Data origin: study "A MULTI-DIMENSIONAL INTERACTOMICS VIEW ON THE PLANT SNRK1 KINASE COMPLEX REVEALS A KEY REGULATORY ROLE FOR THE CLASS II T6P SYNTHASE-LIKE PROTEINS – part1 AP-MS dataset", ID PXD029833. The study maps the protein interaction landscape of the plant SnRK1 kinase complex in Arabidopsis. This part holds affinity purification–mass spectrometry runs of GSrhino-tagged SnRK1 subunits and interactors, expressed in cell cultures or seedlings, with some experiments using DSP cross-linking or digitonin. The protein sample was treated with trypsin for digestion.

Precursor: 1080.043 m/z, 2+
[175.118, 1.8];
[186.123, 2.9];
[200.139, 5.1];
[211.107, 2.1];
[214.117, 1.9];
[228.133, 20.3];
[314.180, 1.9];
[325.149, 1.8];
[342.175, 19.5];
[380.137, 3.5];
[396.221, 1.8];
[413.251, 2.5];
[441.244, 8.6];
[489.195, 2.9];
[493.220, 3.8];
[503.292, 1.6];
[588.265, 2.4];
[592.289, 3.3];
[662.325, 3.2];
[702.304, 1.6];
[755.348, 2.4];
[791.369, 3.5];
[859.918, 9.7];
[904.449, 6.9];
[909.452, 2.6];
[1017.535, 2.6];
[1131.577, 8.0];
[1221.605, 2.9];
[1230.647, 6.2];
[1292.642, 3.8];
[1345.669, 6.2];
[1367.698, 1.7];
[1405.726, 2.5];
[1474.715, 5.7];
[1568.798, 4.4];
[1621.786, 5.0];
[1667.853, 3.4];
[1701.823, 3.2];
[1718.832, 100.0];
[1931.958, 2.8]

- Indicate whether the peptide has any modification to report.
  Negative.

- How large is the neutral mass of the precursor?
  It comes to 2158.071 Da, via (m/z − 1.00728) × 2.

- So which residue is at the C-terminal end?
  R (arginine).

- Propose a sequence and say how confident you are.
  1) NLNVPFEDVNILENEMLR (99%)

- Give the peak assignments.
  m/z 175.118: y1
m/z 662.325: y5
m/z 791.369: y6
m/z 904.449: y7
m/z 1017.535: y8
m/z 1131.577: y9
m/z 1230.647: y10
m/z 1345.669: y11
m/z 1474.715: y12
m/z 1621.786: y13
m/z 1718.832: y14
m/z 859.918: y14²⁺
m/z 909.452: y15²⁺
m/z 1931.958: y16
m/z 228.133: b2
m/z 342.175: b3
m/z 441.244: b4
m/z 1701.823: y14-NH3
m/z 211.107: b2-NH3
m/z 325.149: b3-NH3
m/z 200.139: a2
m/z 314.180: a3
m/z 413.251: a4
m/z 186.123: internal NV-CO
m/z 214.117: internal NV
m/z 489.195: internal PFED
m/z 588.265: internal PFEDV
m/z 702.304: internal PFEDVN

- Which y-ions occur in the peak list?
  y1, y5, y6, y7, y8, y9, y10, y11, y12, y13, y14, y15 and y16.

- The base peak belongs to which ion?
  The peak at m/z 1718.832 comes from y14, that is, the last 14 residues (PFEDVNILENEMLR), charge 1+.

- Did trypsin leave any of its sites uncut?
  No missed sites.